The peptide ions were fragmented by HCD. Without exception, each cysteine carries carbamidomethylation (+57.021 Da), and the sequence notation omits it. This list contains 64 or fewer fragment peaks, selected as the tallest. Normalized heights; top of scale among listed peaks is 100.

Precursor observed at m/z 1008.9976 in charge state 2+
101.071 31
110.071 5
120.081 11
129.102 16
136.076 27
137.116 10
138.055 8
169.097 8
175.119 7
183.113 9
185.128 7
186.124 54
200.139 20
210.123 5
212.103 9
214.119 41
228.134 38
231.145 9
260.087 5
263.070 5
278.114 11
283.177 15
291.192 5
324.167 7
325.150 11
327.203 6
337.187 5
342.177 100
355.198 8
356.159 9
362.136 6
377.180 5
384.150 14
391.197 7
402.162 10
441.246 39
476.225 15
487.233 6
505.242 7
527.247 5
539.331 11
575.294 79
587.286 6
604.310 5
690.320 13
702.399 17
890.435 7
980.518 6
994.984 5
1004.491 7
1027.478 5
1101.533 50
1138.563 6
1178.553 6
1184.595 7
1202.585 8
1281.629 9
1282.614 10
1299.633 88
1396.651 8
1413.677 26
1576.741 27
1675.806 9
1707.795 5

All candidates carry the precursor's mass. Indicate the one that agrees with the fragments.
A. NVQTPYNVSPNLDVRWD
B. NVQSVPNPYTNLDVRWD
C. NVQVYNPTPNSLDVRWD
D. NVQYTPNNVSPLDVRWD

C, namely NVQVYNPTPNSLDVRWD.

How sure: high
Ion assignments:
| m/z | ion |
|---|---|
| 101.071 | imm. Q |
| 136.076 | imm. Y |
| 186.124 | a2 |
| 200.139 | int(VQ-CO) |
| 212.103 | int(NP) |
| 214.119 | b2 |
| 228.134 | int(VQ) |
| 278.114 | int(YN) |
| 324.167 | b3-H2O |
| 325.150 | b3-NH3 |
| 327.203 | int(VQV) |
| 342.177 | b3 |
| 377.180 | int(VYN) |
| 391.197 | int(QVY) |
| 441.246 | b4 |
| 476.225 | y3 |
| 505.242 | int(QVYN) |
| 527.247 | int(PNSLD) |
| 575.294 | y4 |
| 587.286 | b5-NH3 |
| 604.310 | b5 |
| 690.320 | y5 |
| 890.435 | y7 |
| 1101.533 | y9 |
| 1202.585 | y10 |
| 1281.629 | y11-H2O |
| 1282.614 | y11-NH3 |
| 1299.633 | y11 |
| 1396.651 | y12-NH3 |
| 1413.677 | y12 |
| 1576.741 | y13 |
| 1675.806 | y14 |